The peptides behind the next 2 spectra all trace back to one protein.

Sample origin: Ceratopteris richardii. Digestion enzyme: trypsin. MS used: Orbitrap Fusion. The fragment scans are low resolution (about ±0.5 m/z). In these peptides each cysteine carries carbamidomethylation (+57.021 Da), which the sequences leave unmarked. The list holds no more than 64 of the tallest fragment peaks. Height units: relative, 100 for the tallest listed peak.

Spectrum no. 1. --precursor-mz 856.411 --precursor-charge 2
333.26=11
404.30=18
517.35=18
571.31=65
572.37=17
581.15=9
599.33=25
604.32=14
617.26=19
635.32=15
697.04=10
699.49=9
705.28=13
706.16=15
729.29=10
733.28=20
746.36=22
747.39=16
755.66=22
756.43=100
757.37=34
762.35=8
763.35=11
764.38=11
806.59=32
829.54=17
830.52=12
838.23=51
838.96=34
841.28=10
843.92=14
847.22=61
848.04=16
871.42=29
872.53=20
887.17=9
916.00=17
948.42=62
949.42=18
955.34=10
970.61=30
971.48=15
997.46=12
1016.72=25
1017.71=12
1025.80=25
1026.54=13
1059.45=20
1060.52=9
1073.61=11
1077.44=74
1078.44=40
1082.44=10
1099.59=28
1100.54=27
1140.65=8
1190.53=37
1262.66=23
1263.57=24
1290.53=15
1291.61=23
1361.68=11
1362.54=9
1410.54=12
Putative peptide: TSMTTLETNESLASAR, high, 99%
Ion assignments:
333.26=11 <y3>
404.30=18 <y4>
517.35=18 <y5>
571.31=65 <none>
572.37=17 <none>
581.15=9 <none>
599.33=25 <none>
604.32=14 <y6>
617.26=19 <b6-18>
635.32=15 <b6>
697.04=10 <y13^2+>
699.49=9 <none>
705.28=13 <none>
706.16=15 <none>
729.29=10 <none>
733.28=20 <y7>
746.36=22 <b7-18>
747.39=16 <none>
755.66=22 <none>
756.43=100 <none>
757.37=34 <none>
762.35=8 <y14^2+>
763.35=11 <none>
764.38=11 <b7>
806.59=32 <none>
829.54=17 <none>
830.52=12 <none>
838.23=51 <none>
838.96=34 <none>
841.28=10 <none>
843.92=14 <none>
847.22=61 <none>
848.04=16 <none>
871.42=29 <none>
872.53=20 <none>
887.17=9 <none>
916.00=17 <none>
948.42=62 <y9>
949.42=18 <y9 iso1>
955.34=10 <none>
970.61=30 <none>
971.48=15 <none>
997.46=12 <none>
1016.72=25 <none>
1017.71=12 <none>
1025.80=25 <none>
1026.54=13 <none>
1059.45=20 <y10-18>
1060.52=9 <y10-18 iso1>
1073.61=11 <none>
1077.44=74 <y10>
1078.44=40 <y10 iso1>
1082.44=10 <none>
1099.59=28 <none>
1100.54=27 <none>
1140.65=8 <none>
1190.53=37 <y11>
1262.66=23 <none>
1263.57=24 <none>
1290.53=15 <b12-18>
1291.61=23 <y12>
1361.68=11 <none>
1362.54=9 <none>
1410.54=12 <none>

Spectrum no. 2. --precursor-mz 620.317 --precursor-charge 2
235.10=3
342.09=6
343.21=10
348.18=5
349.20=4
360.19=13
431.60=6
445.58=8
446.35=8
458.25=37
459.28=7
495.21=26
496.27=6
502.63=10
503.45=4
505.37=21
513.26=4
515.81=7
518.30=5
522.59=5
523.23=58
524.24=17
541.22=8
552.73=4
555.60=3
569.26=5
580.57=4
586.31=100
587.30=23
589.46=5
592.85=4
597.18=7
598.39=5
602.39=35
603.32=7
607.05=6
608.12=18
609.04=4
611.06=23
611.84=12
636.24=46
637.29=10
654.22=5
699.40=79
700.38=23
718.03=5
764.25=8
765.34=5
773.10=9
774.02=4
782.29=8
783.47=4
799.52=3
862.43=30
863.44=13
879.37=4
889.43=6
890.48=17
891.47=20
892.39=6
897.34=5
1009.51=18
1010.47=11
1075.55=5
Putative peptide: ETFYIQDPVK, high, 99%
Ion assignments:
235.10=3 <none>
342.09=6 <none>
343.21=10 <y3>
348.18=5 <none>
349.20=4 <none>
360.19=13 <b3-18>
431.60=6 <none>
445.58=8 <none>
446.35=8 <none>
458.25=37 <y4>
459.28=7 <y4 iso1>
495.21=26 <none>
496.27=6 <none>
502.63=10 <none>
503.45=4 <none>
505.37=21 <y8^2+>
513.26=4 <a4>
515.81=7 <none>
518.30=5 <none>
522.59=5 <none>
523.23=58 <b4-18>
524.24=17 <b4-18 iso1>
541.22=8 <b4>
552.73=4 <none>
555.60=3 <none>
569.26=5 <y5-17>
580.57=4 <none>
586.31=100 <y5>
587.30=23 <y5 iso1>
589.46=5 <none>
592.85=4 <none>
597.18=7 <none>
598.39=5 <none>
602.39=35 <none>
603.32=7 <none>
607.05=6 <none>
608.12=18 <none>
609.04=4 <none>
611.06=23 <none>
611.84=12 <none>
636.24=46 <b5-18>
637.29=10 <b5-18 iso1>
654.22=5 <b5>
699.40=79 <y6>
700.38=23 <y6 iso1>
718.03=5 <none>
764.25=8 <b6-18>
765.34=5 <none>
773.10=9 <none>
774.02=4 <none>
782.29=8 <b6>
783.47=4 <b6 iso1>
799.52=3 <none>
862.43=30 <y7>
863.44=13 <y7 iso1>
879.37=4 <b7-18>
889.43=6 <none>
890.48=17 <none>
891.47=20 <none>
892.39=6 <none>
897.34=5 <b7>
1009.51=18 <y8>
1010.47=11 <y8 iso1>
1075.55=5 <b9-18>

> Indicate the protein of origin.
NADH:flavin oxidoreductase/NADH oxidase N-terminal domain-containing protein (KP509_11G058100, A0A8T2TUW8).

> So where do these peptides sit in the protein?
TSMTTLETNESLASAR (289-304), ETFYIQDPVK (362-371).

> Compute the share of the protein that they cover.
They cover 6% of the protein, 26 of its 406 residues.